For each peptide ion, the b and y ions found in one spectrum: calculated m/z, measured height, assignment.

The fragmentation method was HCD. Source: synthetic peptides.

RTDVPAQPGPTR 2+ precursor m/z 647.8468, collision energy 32
- m/z=175.119, I=19 "y1"
- m/z=258.156, I=3 "b2"
- m/z=276.167, I=5 "y2"
- m/z=373.183, I=100 "b3"
- m/z=412.225, I=2 "y8²⁺"
- m/z=472.251, I=24 "b4"
- m/z=510.267, I=32 "b10²⁺"
- m/z=527.294, I=14 "y5"
- m/z=640.341, I=10 "b6"
- m/z=655.352, I=3 "y6"
- m/z=726.389, I=3 "y7"
- m/z=768.400, I=44 "b7"
- m/z=823.442, I=46 "y8"
- m/z=922.510, I=86 "y9"
- m/z=1019.527, I=3 "b10"
- m/z=1037.537, I=8 "y10"
- m/z=1120.575, I=8 "b11"
- m/z=1138.585, I=19 "y11"

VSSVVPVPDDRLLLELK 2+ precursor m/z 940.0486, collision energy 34
- m/z=147.113, I=8 "y1"
- m/z=187.108, I=14 "b2"
- m/z=260.197, I=12 "y2"
- m/z=274.140, I=25 "b3"
- m/z=373.208, I=38 "b4"
- m/z=389.239, I=2 "y3"
- m/z=472.277, I=5 "b5"
- m/z=500.314, I=2 "y8²⁺"
- m/z=502.324, I=2 "y4"
- m/z=569.329, I=2 "b6"
- m/z=606.353, I=15 "y10²⁺"
- m/z=655.888, I=1 "y11²⁺"
- m/z=704.414, I=14 "y12²⁺"
- m/z=753.948, I=4 "y13²⁺"
- m/z=884.593, I=13 "y7"
- m/z=999.620, I=23 "y8"
- m/z=1114.647, I=1 "y9"
- m/z=1211.699, I=31 "y10"
- m/z=1310.768, I=5 "y11"
- m/z=1407.821, I=100 "y12"
- m/z=1490.858, I=2 "b14"
- m/z=1506.889, I=8 "y13"
- m/z=1619.900, I=3 "b15"

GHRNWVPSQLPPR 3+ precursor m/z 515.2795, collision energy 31
- m/z=175.119, I=16 "y1"
- m/z=185.116, I=2 "y3²⁺"
- m/z=195.088, I=2 "b2"
- m/z=233.119, I=1 "b4²⁺"
- m/z=272.172, I=3 "y2"
- m/z=326.159, I=29 "b5²⁺"
- m/z=369.224, I=32 "y3"
- m/z=375.693, I=36 "b6²⁺"
- m/z=397.730, I=25 "y7²⁺"
- m/z=424.220, I=3 "b7²⁺"
- m/z=465.232, I=4 "b4"
- m/z=482.309, I=14 "y4"
- m/z=531.765, I=3 "b9²⁺"
- m/z=588.307, I=1 "b10²⁺"
- m/z=610.367, I=13 "y5"
- m/z=651.311, I=23 "b5"
- m/z=675.375, I=4 "y11²⁺"
- m/z=697.399, I=20 "y6"
- m/z=750.379, I=37 "b6"
- m/z=794.452, I=100 "y7"
- m/z=1062.523, I=2 "b9"

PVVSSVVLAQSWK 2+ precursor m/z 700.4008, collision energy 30
- m/z=147.113, I=4 "y1"
- m/z=197.128, I=100 "b2"
- m/z=296.197, I=28 "b3"
- m/z=333.192, I=7 "y2"
- m/z=383.229, I=11 "b4"
- m/z=420.224, I=14 "y3"
- m/z=470.261, I=6 "b5"
- m/z=548.283, I=14 "y4"
- m/z=569.329, I=5 "b6"
- m/z=619.320, I=24 "y5"
- m/z=668.398, I=5 "b7"
- m/z=732.404, I=26 "y6"
- m/z=781.482, I=2 "b8"
- m/z=831.472, I=38 "y7"
- m/z=852.519, I=1 "b9"
- m/z=930.541, I=18 "y8"
- m/z=1017.573, I=26 "y9"
- m/z=1104.605, I=67 "y10"
- m/z=1203.673, I=72 "y11"
- m/z=1302.742, I=10 "y12"

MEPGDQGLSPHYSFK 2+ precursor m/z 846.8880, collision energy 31
- m/z=147.113, I=9 "y1"
- m/z=261.090, I=12 "b2"
- m/z=294.181, I=7 "y2"
- m/z=381.213, I=17 "y3"
- m/z=544.277, I=15 "y4"
- m/z=582.296, I=1 "y10²⁺"
- m/z=639.809, I=1 "y11²⁺"
- m/z=658.250, I=1 "b6"
- m/z=668.320, I=2 "y12²⁺"
- m/z=681.336, I=9 "y5"
- m/z=716.846, I=100 "y13²⁺"
- m/z=778.388, I=35 "y6"
- m/z=865.420, I=24 "y7"
- m/z=978.504, I=7 "y8"
- m/z=1035.526, I=21 "y9"
- m/z=1163.584, I=6 "y10"
- m/z=1278.611, I=4 "y11"
- m/z=1335.633, I=8 "y12"
- m/z=1432.686, I=11 "y13"

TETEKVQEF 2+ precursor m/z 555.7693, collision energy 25
- m/z=166.086, I=27 "y1"
- m/z=231.098, I=80 "b2"
- m/z=295.129, I=9 "y2"
- m/z=332.145, I=6 "b3"
- m/z=408.709, I=3 "b7²⁺"
- m/z=423.187, I=5 "y3"
- m/z=440.724, I=6 "y7²⁺"
- m/z=461.188, I=3 "b4"
- m/z=473.230, I=11 "b8²⁺"
- m/z=505.245, I=2 "y8²⁺"
- m/z=522.256, I=3 "y4"
- m/z=589.283, I=3 "b5"
- m/z=650.351, I=9 "y5"
- m/z=688.351, I=9 "b6"
- m/z=779.393, I=13 "y6"
- m/z=816.410, I=19 "b7"
- m/z=880.441, I=100 "y7"
- m/z=945.452, I=17 "b8"
- m/z=1009.484, I=3 "y8"

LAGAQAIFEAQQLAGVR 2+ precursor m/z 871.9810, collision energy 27
- m/z=175.119, I=9 "y1"
- m/z=185.128, I=4 "b2"
- m/z=242.150, I=9 "b3"
- m/z=274.187, I=2 "y2"
- m/z=313.187, I=13 "b4"
- m/z=331.209, I=16 "y3"
- m/z=402.246, I=13 "y4"
- m/z=441.246, I=17 "b5"
- m/z=512.283, I=29 "b6"
- m/z=515.330, I=9 "y5"
- m/z=625.367, I=16 "b7"
- m/z=643.389, I=11 "y6"
- m/z=715.891, I=3 "y13²⁺"
- m/z=771.447, I=16 "y7"
- m/z=772.435, I=7 "b8"
- m/z=815.439, I=1 "y16²⁺"
- m/z=842.484, I=28 "y8"
- m/z=901.478, I=4 "b9"
- m/z=971.527, I=33 "y9"
- m/z=972.515, I=11 "b10"
- m/z=1100.573, I=4 "b11"
- m/z=1118.595, I=100 "y10"
- m/z=1228.632, I=3 "b12"
- m/z=1231.679, I=42 "y11"
- m/z=1302.716, I=34 "y12"
- m/z=1341.716, I=2 "b13"
- m/z=1412.753, I=2 "b14"
- m/z=1430.775, I=12 "y13"
- m/z=1558.834, I=2 "y15"